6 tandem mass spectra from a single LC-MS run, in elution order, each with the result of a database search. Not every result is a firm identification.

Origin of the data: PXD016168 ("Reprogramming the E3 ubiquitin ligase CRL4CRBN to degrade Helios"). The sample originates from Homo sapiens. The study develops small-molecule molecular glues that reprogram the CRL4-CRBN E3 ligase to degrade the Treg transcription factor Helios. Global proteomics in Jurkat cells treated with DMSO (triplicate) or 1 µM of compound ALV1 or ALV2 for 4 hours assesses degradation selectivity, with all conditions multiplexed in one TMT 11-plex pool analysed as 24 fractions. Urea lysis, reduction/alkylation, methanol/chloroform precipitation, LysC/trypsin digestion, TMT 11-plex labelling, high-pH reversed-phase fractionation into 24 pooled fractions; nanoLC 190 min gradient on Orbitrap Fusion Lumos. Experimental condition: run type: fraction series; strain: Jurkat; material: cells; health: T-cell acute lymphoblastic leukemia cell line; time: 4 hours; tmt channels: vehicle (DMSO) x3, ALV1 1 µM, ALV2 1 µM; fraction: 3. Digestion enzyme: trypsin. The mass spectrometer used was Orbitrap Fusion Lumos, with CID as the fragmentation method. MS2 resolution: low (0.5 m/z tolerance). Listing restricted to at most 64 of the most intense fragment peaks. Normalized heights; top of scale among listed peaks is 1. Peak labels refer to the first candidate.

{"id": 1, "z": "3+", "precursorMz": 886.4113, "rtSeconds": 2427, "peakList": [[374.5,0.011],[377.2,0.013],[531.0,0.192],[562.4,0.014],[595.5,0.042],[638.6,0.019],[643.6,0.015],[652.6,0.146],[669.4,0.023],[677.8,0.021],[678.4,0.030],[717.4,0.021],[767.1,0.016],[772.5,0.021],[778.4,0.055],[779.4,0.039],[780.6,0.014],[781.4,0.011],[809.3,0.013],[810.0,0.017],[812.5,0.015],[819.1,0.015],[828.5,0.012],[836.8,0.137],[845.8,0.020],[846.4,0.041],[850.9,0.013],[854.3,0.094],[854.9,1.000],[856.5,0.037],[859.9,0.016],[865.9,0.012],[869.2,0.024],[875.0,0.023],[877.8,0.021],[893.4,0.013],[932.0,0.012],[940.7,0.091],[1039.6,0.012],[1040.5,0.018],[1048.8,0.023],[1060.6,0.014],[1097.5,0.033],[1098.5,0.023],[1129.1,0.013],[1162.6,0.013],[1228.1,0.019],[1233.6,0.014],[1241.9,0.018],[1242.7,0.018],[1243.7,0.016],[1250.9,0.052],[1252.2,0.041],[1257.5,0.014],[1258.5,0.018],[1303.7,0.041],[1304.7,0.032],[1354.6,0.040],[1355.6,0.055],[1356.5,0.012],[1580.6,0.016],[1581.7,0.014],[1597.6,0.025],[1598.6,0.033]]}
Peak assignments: 778.4 (y6), 1097.5 (y9 +GFD), 1257.5 (y10 +C(cam)), 1354.6 (y11 +P), 677.8 (y11++), 1597.6 (y13 +EN), 531.0 (b5++), 595.5 (b6++ +E), 1303.7 (b7 +N), 652.6 (b7++), 940.7 (b12++), 1098.5 (y9 isotope), 1304.7 (b7 isotope)
Possible peptides: {"(tmt)-C(cam)K(tmt)PTDENPC(cam)GFDSEC(cam)LNR": "near certain, 99%"}
PTMs: a TMT 6/10/11-plex tag on the N-terminus, carbamidomethylation on C1, a TMT 6/10/11-plex tag on K2, carbamidomethylation on C9 and carbamidomethylation on C15
Calculated monoisotopic mass: 2656.2086 Da
Explained intensity: 26%
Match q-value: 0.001
Peptide ends: one end was not made by the enzyme

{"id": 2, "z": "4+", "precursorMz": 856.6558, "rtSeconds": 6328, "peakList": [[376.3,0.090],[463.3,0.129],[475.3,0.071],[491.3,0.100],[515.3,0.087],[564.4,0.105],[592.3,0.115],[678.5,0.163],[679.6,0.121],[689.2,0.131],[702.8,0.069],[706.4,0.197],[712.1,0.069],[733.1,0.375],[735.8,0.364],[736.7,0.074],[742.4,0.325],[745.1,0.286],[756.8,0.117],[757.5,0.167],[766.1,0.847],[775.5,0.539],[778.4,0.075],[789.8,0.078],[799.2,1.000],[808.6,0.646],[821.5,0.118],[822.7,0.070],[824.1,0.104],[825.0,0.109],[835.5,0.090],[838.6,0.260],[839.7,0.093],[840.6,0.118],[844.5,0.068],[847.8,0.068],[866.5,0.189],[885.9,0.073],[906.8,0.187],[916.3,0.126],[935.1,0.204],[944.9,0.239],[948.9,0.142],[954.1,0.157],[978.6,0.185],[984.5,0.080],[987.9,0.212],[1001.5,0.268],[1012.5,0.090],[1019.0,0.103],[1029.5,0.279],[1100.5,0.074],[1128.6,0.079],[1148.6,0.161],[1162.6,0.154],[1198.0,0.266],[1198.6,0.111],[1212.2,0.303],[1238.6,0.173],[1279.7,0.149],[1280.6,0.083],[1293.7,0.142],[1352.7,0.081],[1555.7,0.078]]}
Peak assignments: 376.3 (y1 +K(tmt)), 463.3 (y2 +S), 592.3 (y3 +T(fo)), 706.4 (y4 +N), 866.5 (y5 +C(cam)), 1029.5 (y6 +Y), 515.3 (y6++), 1128.6 (y7 +V), 1555.7 (y11), 778.4 (y11++), 808.6 (b12++), 935.1 (b14++ +HD), 1019.0 (b16++ +PA), 733.1 (b17+++ +C(cam)), 1148.6 (b18++ +V), 766.1 (b18+++), 1198.0 (b19++ +V), 799.2 (b19+++), 1279.7 (b20++ +Y), 987.9 (b23+++ +C(cam)NT(fo)), 1012.5 (y6-NH3)
Possible peptides: {"(tmt)-DLPIHAC(cam)SYC(cam)GIHDPAC(cam)VVYC(cam)NT(fo)SK(tmt)": "toss-up, 45%", "(tmt)-DLPIHAC(cam)SYC(cam)GIHDPAC(cam)VVYC(cam)NTS(fo)K(tmt)": "toss-up, 40%"}

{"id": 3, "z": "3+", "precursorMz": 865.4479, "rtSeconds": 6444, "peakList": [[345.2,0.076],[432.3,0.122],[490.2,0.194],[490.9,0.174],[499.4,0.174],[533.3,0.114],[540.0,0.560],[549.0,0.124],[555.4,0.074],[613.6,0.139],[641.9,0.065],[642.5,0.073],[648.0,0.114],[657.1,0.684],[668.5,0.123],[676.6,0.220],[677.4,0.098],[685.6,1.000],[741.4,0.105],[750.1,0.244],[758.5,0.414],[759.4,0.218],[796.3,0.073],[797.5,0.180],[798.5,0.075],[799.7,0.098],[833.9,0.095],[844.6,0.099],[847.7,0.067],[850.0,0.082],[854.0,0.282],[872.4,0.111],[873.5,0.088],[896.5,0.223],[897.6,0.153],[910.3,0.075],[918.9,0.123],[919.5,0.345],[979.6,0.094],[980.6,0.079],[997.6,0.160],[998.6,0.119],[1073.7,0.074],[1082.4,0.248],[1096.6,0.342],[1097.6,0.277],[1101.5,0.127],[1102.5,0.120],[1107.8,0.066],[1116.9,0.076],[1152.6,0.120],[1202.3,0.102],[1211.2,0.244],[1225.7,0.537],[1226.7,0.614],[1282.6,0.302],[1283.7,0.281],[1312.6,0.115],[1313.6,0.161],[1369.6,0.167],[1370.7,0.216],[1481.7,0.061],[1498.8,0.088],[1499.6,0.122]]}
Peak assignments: 345.2 (y3 +AVR), 432.3 (y4 +S), 533.3 (y5 +T), 758.5 (y7 +PQ), 873.5 (y8 +N(deam)), 1101.5 (y10 +NN), 1312.6 (y12 +PN), 657.1 (y12++), 1369.6 (y13 +G), 685.6 (y13++), 1498.8 (y14 +E), 750.1 (y14++), 799.7 (y15++ +V), 850.0 (y16++ +T), 555.4 (b3 +(tmt)-VPE), 668.5 (b4 +I), 797.5 (b5 +E), 896.5 (b6 +V), 997.6 (b7 +T), 499.4 (b7++), 1096.6 (b8 +V), 549.0 (b8++), 1225.7 (b9 +E), 1282.6 (b10 +G), 641.9 (b10++), 918.9 (b15++), 1082.4 (b18++ +PQT), 648.0 (y12-H2O++), 1481.7 (y14-NH3), 979.6 (b7-H2O), 759.4 (y7 isotope), 798.5 (b5 isotope), 897.6 (b6 isotope), 998.6 (b7 isotope), 1097.6 (b8 isotope), 1283.7 (b10 isotope)
Possible peptides: {"(tmt)-VPEIEVTVEGPNNNN(deam)PQTSAVR": "toss-up, 45%", "(tmt)-VPEIEVTVEGPNNN(deam)NPQTSAVR": "long shot, 25%", "(tmt)-VPEIEVTVEGPNN(deam)NNPQTSAVR": "long shot, 25%"}

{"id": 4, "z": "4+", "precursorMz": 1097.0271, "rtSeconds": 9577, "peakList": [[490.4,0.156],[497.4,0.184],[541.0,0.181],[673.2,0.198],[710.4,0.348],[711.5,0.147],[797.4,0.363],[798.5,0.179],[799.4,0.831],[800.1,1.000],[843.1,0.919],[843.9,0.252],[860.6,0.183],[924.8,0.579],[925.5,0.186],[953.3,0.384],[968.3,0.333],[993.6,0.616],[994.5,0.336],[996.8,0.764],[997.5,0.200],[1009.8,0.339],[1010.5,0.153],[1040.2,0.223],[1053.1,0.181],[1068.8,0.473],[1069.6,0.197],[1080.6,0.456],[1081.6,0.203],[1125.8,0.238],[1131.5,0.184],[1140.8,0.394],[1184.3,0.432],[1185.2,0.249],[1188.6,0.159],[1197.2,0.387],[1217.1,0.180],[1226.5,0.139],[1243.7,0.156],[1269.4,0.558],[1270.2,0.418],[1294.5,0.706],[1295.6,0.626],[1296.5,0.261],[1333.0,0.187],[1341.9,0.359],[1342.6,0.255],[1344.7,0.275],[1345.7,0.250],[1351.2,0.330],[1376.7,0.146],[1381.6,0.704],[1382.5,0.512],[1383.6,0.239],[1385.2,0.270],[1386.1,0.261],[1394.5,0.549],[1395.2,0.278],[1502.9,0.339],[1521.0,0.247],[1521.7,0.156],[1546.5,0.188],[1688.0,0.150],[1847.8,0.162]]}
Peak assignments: 490.4 (y2 +NK(tmt)), 710.4 (y4 +GY), 797.4 (y5 +S), 993.6 (y7 +PV), 497.4 (y7++), 1080.6 (y8 +S), 541.0 (y8++), 1243.7 (y9 +Y), 1344.7 (y10 +T), 799.4 (y13++ +PGV), 843.1 (y14++ +S), 1040.2 (y18++), 1068.8 (y19++ +G), 1140.8 (y21++ +SG), 1184.3 (y22++ +S), 1333.0 (y25++ +QGL), 1131.5 (b8), 1294.5 (b9 +Y), 1381.6 (b10 +S), 860.6 (b13++ +PQL), 1847.8 (b14 +Q), 1053.1 (b17++ +GLS), 1197.2 (b21++), 1394.5 (b25++), 1521.0 (b28++ +PGV), 1341.9 (b24-H2O++), 1385.2 (b25-H2O++), 1217.1 (b22-H2O++ or b22-NH3++), 1269.4 (y24++ or b23++), 711.5 (y4 isotope), 798.5 (y5 isotope), 994.5 (y7 isotope), 1081.6 (y8 isotope), 1295.6 (b9 isotope), 1345.7 (y10 isotope), 1382.5 (b10 isotope)
Possible peptides: {"(tmt)-FTTSC(cam)M(ox)TGYSPQLQGLSSGGSGSYSPGVTYSPVSGYNK(tmt) isolated at M+1": "near certain, 98%"}
PTMs: a TMT 6/10/11-plex tag on the N-terminus, carbamidomethylation on C5, oxidation on M6 and a TMT 6/10/11-plex tag on K38
Calculated monoisotopic mass: 4383.0717 Da
Explained intensity: 61%
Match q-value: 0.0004

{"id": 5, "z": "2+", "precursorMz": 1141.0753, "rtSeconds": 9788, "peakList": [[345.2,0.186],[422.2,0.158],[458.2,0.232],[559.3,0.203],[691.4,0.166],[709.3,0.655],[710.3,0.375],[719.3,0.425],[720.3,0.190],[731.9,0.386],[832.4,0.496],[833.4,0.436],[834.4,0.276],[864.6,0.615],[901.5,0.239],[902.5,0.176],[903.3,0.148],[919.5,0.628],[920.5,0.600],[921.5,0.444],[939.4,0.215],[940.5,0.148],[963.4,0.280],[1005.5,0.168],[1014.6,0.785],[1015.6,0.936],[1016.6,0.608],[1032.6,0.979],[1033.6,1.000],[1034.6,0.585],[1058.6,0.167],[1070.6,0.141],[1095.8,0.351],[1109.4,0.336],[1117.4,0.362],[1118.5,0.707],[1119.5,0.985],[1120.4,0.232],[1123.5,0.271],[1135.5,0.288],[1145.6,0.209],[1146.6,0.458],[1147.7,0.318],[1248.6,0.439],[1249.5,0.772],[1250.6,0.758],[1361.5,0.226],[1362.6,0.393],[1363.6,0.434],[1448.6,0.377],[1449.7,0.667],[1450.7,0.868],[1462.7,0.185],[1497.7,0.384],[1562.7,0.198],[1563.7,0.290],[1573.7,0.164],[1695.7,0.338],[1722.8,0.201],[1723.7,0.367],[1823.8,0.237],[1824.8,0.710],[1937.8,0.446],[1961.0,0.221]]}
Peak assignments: 422.2 (y3 +C(cam)SR), 709.3 (y6 +ASE), 939.4 (y8 +TE), 1135.5 (y10 +PV), 1248.6 (y11 +L), 1361.5 (y12 +L), 1448.6 (y13 +S), 345.2 (b1 +(tmt)-D), 458.2 (b2 +I), 559.3 (b3 +T), 719.3 (b4 +C(cam)), 832.4 (b5 +L), 919.5 (b6 +S), 1032.6 (b7 +L), 1145.6 (b8 +L), 901.5 (b6-H2O), 1014.6 (b7-H2O), 691.4 (a4), 710.3 (y6 isotope), 720.3 (b4 isotope), 902.5 (b6-H2O isotope), 940.5 (y8 isotope)
Possible peptides: {"(tmt)-DITC(cam)LSLLPVTEASEC(cam)SR isolated at M+1": "near certain, 99%"}
PTMs: a TMT 6/10/11-plex tag on the N-terminus, carbamidomethylation on C4 and carbamidomethylation on C16
Calculated monoisotopic mass: 2279.1340 Da
Explained intensity: 30%
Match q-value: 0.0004

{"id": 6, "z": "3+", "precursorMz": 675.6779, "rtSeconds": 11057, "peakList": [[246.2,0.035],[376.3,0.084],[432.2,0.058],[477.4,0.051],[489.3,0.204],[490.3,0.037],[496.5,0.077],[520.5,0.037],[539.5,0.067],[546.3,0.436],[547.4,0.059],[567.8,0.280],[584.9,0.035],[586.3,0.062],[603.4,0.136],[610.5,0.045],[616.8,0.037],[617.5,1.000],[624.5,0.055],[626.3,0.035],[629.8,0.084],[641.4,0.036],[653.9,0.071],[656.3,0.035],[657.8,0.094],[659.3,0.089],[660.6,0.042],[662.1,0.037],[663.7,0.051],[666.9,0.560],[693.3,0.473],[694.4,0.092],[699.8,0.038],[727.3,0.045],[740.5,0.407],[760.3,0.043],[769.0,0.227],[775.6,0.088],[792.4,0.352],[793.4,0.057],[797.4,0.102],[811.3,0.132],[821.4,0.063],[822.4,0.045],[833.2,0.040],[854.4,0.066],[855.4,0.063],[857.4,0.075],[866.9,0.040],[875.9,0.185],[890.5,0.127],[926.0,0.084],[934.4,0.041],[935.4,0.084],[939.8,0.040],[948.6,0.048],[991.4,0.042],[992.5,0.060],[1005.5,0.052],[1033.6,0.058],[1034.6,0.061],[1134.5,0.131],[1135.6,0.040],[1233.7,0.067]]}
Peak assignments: 246.2 (y2 +AR), 432.2 (y3 +W), 489.3 (y4 +G), 546.3 (y5 +G), 693.3 (y6 +F), 792.4 (y7 +V), 948.6 (y9 +GV), 1005.5 (y10 +G), 584.9 (y11++ +Y), 641.4 (b3 +(tmt)-PWQ), 857.4 (b5 +SE), 1134.5 (b8 +YGG), 567.8 (b8++), 1233.7 (b9 +V), 617.5 (b9++), 666.9 (b10++ +V), 740.5 (b11++ +F), 769.0 (b12++ +G), 797.4 (b13++ +G), 890.5 (b14++ +W), 926.0 (b15++ +A), 657.8 (b10-H2O++), 992.5 (a6), 490.3 (y4 isotope), 547.4 (y5 isotope), 694.4 (y6 isotope), 793.4 (y7 isotope), 1135.6 (b8 isotope)
Possible peptides: {"(tmt)-PWQSEYGGVVFGGWAR": "near certain, 99%"}
PTMs: a TMT 6/10/11-plex tag on the N-terminus
Calculated monoisotopic mass: 2024.0107 Da
Explained intensity: 70%
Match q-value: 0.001